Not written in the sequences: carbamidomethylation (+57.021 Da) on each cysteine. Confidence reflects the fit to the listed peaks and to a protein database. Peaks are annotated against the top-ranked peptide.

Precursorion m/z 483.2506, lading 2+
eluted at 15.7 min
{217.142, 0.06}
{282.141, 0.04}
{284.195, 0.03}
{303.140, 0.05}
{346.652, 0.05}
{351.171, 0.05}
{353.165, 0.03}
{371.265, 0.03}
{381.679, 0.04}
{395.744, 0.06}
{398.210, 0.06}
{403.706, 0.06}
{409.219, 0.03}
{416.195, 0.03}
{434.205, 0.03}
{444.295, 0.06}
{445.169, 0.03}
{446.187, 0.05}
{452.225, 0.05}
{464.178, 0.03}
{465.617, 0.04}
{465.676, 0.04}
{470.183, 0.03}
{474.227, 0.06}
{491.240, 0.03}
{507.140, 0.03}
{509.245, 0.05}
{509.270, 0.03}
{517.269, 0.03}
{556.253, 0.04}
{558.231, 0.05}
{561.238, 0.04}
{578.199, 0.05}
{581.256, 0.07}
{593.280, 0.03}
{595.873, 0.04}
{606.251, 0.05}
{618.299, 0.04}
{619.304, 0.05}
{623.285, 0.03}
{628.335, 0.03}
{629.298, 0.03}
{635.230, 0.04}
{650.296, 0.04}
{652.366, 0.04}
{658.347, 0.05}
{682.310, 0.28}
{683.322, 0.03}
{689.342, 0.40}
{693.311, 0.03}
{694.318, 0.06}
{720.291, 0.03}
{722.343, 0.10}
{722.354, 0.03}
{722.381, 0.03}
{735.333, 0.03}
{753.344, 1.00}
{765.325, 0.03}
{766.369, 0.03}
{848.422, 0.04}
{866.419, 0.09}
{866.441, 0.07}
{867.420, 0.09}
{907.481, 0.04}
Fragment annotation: 284.20: b3 | 351.17: y3 | 434.21: y4-H2O | 452.23: y4 | 581.26: y5 | 682.31: y6 | 689.34: y7-CH4SO | 735.33: y7-H2O | 753.34: y7 | 848.42: y8-H2O | 866.42: y8 | 867.42: y8 iso1
Assignment: VIATETGM[Oxidation]K
Certainty: 99%
Other candidates: nothing close
Formula: C40H72N10O15S
Calculated monoisotopic mass: 964.4899 Da
Error: -3.4 ppm
Cleavages seen: 6 of 8
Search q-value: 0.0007
Neutral mass: 964.487 Da

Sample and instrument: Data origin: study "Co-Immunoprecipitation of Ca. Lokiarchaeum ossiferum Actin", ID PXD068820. The biological source of the sample is Candidatus Lokiarchaeum ossiferum. Experimental condition: material: formaldehyde-crosslinked cell lysate; treatment: anti-Lokiactin antibody pull-down; extract: immunoprecipitation, on-bead digest. Enzymatic digestion was performed using trypsin. The measurements were made on timsTOF HT.